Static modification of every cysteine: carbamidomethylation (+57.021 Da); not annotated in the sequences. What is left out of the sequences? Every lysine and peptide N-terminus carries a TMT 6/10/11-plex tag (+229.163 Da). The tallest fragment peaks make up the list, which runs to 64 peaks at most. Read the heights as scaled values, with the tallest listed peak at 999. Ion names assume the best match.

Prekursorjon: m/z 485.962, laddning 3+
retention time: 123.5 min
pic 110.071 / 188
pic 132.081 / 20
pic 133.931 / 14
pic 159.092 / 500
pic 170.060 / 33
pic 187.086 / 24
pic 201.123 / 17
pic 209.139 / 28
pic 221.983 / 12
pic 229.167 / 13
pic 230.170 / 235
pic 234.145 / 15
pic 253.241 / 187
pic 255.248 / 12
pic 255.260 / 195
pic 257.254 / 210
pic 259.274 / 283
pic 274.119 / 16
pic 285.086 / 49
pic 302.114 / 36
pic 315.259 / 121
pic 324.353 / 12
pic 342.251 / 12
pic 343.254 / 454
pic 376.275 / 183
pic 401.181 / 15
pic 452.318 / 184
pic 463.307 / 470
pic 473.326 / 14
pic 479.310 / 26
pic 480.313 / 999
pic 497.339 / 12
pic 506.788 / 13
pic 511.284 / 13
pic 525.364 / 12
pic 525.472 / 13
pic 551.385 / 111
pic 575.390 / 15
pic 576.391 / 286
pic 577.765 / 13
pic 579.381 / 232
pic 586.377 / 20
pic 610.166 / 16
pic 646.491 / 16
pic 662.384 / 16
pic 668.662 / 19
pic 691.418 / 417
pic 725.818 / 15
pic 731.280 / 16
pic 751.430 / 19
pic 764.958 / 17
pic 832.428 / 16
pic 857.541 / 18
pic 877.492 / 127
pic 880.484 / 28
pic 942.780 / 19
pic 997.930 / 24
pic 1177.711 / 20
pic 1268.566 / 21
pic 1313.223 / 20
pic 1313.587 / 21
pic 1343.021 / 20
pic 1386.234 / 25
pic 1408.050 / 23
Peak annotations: imm(H) at 110.071 | imm(W) at 159.092 | int(LS) at 201.123 | tag ion at 230.170 | int(WD-CO) at 274.119 | int(WD) at 302.114 | a1 at 315.259 | b1 at 343.254 | y1 at 376.275 | int(VWD) at 401.181 | a2 at 452.318 | y2 at 463.307 | b2 at 480.313 | a3 at 551.385 | y3 at 576.391 | b3 at 579.381 | y4 at 691.418 | y5 at 877.492 | b5 at 880.484
Leading candidate: LHVWDLSK, 0.99
Formula: C63[13C]8H112N14[15N]2O16
Precursor neutral mass: 1454.864 Da

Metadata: Species sampled: Mytilus galloprovincialis. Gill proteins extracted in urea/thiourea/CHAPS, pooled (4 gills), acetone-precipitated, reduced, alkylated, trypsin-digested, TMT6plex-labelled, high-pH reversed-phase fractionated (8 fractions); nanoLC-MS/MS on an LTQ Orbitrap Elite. Sample conditions: run type: fraction series; material: gills; mixed conditions: control, solvent control (acetone) and TDCPP 10 µg/L at 7 and 28 days; extract: high pH reversed-phase peptide fraction; fraction: fraction 7. The digest was prepared with trypsin. Mass spectrometer: LTQ Orbitrap Elite.